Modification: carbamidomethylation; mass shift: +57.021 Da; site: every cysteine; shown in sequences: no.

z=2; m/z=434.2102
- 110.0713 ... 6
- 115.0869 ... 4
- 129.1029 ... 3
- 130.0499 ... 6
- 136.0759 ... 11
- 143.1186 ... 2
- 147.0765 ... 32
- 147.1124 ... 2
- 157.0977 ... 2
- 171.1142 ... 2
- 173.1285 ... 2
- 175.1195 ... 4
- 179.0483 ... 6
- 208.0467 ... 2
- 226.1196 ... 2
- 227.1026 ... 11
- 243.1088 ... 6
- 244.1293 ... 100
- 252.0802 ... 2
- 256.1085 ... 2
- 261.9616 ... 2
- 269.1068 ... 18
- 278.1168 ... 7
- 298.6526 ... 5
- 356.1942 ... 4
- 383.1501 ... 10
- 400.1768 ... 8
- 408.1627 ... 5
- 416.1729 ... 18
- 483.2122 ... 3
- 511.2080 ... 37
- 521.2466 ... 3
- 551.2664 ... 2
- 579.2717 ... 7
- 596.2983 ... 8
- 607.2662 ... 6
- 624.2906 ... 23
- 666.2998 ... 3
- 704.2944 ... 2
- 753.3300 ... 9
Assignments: 147.0765: y1 +Q | 244.1293: y2 +P | 269.1068: b2 +MH | 383.1501: b3 +N | 511.2080: b4 +Q | 256.1085: b4^2 | 624.2906: b5 +I | 130.0499: y1-NH3 | 226.1196: y2-H2O | 227.1026: y2-NH3 | 607.2662: b5-NH3 | 483.2122: a4 | 596.2983: a5 | 243.1088: internal-NQ | 356.1942: internal-NQI | 110.0713: imm H
Rank 1: MHNQIPQ
Reliability: 98%
Modifications: none | Calculated monoisotopic mass: 866.4069 Da | Protein match: ATP-dependent RNA helicase DDX1 (DDX1, Q92499) | Residues: 387-393 | Species: Homo sapiens | Measured neutral mass: 866.406 Da | Termini: one end was not made by the enzyme

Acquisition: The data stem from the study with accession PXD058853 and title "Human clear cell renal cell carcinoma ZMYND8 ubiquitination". The sample material stems from Homo sapiens. The sample: strain: HEK293T; material: cell lysate immunoprecipitate; genotype: overexpression of tagged ZMYND8, ubiquitin and SPOP. Proteins were cut into peptides with trypsin. The peptides were measured on LTQ Orbitrap Elite. Fragment peaks have been charge-reduced to 1+ wherever their charge could be determined.